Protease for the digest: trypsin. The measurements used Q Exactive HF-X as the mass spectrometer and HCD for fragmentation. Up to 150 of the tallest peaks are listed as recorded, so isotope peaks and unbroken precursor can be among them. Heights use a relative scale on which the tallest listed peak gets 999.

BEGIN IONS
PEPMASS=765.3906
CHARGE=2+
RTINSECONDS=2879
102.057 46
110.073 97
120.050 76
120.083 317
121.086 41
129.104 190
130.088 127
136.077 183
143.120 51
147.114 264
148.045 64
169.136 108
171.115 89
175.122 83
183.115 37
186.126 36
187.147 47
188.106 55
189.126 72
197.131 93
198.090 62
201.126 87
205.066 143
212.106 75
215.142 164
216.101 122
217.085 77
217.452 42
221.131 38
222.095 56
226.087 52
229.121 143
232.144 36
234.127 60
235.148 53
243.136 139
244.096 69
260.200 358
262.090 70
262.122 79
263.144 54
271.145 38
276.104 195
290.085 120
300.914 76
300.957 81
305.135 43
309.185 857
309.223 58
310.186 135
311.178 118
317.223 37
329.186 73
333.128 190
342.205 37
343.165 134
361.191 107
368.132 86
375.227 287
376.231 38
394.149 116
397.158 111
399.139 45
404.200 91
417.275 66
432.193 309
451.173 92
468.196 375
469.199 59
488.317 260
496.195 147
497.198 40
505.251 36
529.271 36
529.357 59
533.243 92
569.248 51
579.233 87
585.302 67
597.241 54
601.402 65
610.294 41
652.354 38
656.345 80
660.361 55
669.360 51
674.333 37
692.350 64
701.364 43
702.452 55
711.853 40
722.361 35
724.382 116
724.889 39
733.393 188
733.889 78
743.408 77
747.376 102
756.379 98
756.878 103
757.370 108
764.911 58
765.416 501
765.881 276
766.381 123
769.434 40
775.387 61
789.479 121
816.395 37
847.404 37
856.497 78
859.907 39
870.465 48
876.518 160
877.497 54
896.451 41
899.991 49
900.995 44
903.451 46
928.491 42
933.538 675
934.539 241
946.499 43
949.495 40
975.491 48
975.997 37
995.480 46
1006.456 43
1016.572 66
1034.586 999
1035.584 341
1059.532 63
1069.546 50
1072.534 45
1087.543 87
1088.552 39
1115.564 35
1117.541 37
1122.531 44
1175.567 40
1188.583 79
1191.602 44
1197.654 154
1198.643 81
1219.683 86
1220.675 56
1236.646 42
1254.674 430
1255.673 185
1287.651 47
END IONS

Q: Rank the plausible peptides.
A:
#1 AGM[Oxidation]GYTGSSTILDLK | secure, 99%

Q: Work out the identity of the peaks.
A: 129.10: y_1-H2O, 130.09: y_1-NH3, 136.08: immonium Y, 147.11: y_1, 212.11: b_3-CH4SO, 260.20: y_2, 262.09: int. GM[Oxidation]G, 276.10: b_3, 305.14: a_4, 333.13: b_4, 342.21: int. ILD, 368.13: int. M[Oxidation]GY, 375.23: y_3, 376.23: y_3 13C, 432.19: b_5-CH4SO, 468.20: a_5, 469.20: a_5 13C, 488.32: y_4, 496.20: b_5, 497.20: b_5 13C, 533.24: b_6-CH4SO, 569.25: a_6, 579.23: b_6-H2O, 597.24: b_6, 601.40: y_5, 669.36: y_13-CH4SO++, 692.35: y_13-H2O++, 701.36: y_13++, 702.45: y_6, 733.39: prec-CH4SO++, 733.89: prec-CH4SO++ 13C, 756.38: prec-H2O++, 756.88: prec-NH3++, 789.48: y_7, 876.52: y_8, 933.54: y_9, 934.54: y_9 13C, 1016.57: y_10-H2O, 1034.59: y_10, 1035.58: y_10 13C, 1197.65: y_11, 1236.65: y_12-H2O, 1254.67: y_12, 1255.67: y_12 13C

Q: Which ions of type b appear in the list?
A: b3, b4, b5 and b6.

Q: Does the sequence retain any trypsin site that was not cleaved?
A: Zero.